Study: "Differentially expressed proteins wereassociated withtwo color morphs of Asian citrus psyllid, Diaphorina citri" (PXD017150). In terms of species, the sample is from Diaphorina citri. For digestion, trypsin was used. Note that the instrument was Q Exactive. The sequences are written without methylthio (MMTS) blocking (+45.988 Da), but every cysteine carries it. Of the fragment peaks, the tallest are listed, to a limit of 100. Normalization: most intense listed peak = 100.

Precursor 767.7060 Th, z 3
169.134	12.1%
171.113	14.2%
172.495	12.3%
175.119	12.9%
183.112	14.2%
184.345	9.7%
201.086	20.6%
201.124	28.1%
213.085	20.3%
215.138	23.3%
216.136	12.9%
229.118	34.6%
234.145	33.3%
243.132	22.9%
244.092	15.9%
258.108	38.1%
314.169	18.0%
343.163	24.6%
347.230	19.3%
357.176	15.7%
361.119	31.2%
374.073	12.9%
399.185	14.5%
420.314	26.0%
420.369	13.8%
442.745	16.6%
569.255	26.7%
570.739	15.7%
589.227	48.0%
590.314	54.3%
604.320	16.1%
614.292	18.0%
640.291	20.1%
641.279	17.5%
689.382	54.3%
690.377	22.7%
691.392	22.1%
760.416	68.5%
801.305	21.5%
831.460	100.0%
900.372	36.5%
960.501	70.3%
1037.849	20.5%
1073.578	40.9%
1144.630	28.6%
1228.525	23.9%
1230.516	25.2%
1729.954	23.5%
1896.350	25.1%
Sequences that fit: {"LDMNDPDVQEAIEAAVNELSK": "99%"}
Mods: none; Elemental formula: C96H157N25O38S; Error: +5.2 ppm; Share of listed intensity explained: 73%; Bond coverage: 13 of 20; Protein's organism: Diaphorina citri; Measured neutral mass: 2300.096 Da; Order taken from the database: L1-D2, M3-D5, P6-D7, Q9-E10, N17-E18, S20-K21
Identified fragments:
mz,ion
831.460,y8
960.501,y9
760.416,y7
689.382,y6
590.314,y5
589.227,b5
1073.578,y10
258.108,int(QE)
900.372,b8
229.118,b2
234.145,y2
361.119,int(DMN)
1144.630,y11
201.124,a2
569.255,int(PDVQE)
343.163,int(DVQ)
1228.525,b11
215.138,int(IE-28)
243.132,int(IE)
801.305,b7
201.086,int(EA)
213.085,int(DP)
640.291,int(PDVQEA)
347.230,y3
314.169,int(EAI)
244.092,int(NE)
357.176,int(VQE)
171.113,int(AV)
216.136,y2-18